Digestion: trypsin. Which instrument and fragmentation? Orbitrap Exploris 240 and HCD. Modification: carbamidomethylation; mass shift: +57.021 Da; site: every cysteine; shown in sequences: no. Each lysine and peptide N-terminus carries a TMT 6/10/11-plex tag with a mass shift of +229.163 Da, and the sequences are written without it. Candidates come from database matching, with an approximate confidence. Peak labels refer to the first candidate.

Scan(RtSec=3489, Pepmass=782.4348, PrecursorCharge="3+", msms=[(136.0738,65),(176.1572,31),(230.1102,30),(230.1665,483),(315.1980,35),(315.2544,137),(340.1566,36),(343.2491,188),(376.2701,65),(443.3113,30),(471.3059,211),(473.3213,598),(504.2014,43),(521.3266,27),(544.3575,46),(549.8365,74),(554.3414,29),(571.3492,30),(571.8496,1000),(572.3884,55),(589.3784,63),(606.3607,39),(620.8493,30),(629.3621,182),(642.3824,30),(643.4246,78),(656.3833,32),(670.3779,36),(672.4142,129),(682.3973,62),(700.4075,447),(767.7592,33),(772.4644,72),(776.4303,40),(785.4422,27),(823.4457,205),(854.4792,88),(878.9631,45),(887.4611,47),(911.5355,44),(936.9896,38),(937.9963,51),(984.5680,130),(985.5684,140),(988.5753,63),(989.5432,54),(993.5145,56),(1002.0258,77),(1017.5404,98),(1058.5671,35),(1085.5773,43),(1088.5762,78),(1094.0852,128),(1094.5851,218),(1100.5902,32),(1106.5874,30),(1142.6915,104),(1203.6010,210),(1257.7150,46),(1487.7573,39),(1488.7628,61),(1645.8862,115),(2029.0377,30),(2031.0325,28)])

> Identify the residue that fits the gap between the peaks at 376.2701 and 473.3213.
The separation is 97.0512, consistent with proline (P) at residue mass 97.0528.

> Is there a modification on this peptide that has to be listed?
Yes. The peptide carries the following: deamidation on N9.

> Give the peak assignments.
[(136.0738, "immonium Y"), (230.1102, "int. QT"), (230.1665, "cleaved tag"), (315.2544, "a1"), (343.2491, "b1"), (376.2701, "y1"), (443.3113, "a2"), (471.3059, "b2"), (473.3213, "y2"), (504.2014, "int. PGYAN[Deamidated]"), (521.3266, "y7 2+"), (544.3575, "a3"), (554.3414, "b3-H2O"), (571.8496, "y8 2+"), (572.3884, "y3"), (620.8493, "y9-NH3 2+"), (629.3621, "y9 2+"), (643.4246, "y4"), (672.4142, "a4"), (682.3973, "b4-H2O"), (700.4075, "b4"), (772.4644, "y5"), (776.4303, "precursor-H2O 3+"), (823.4457, "y13 2+"), (854.4792, "b6"), (878.9631, "y14-NH3 2+"), (887.4611, "b14 2+"), (911.5355, "y6-NH3"), (936.9896, "b15 2+"), (937.9963, "y15 2+"), (989.5432, "a7"), (993.5145, "y16-NH3 2+"), (1002.0258, "y16 2+"), (1017.5404, "b7"), (1088.5762, "b8"), (1142.6915, "y8"), (1203.6010, "b9"), (1257.7150, "y9"), (1645.8862, "y13")]

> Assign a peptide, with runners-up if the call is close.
{"IQTQPGYAN[Deamidated]TLREAVPK": "99%"}

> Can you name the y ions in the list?
y1, y2, y3, y4, y5, y7, y8, y9, y13, y15 and y16.

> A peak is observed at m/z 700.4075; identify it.
The ion b4 gives the peak at m/z 700.4075; it corresponds to the first 4 residues (IQTQ), charge 1+.

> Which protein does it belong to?
Solute carrier family 25 member 3 (Slc25a3, Q8VEM8), residues 185 to 201.